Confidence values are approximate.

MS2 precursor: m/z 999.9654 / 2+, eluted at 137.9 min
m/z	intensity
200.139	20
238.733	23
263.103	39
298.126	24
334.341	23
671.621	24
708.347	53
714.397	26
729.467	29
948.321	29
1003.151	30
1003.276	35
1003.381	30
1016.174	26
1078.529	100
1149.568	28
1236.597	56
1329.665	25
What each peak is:
708.347: y5
1078.529: y9
1149.568: y10 +A
1236.597: y11 +S
263.103: b2 +DF
Candidates, best first:
  DFSLDGQSAPSSVPW(+31.99)FAR: 35%

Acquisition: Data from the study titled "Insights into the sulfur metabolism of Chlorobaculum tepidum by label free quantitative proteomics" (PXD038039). Species: Chlorobaculum tepidum TLS. Sample details: material: whole cell lysate; time: 40 hours post incubation. Proteolysis was carried out with trypsin. The peptide ions were fragmented by HCD.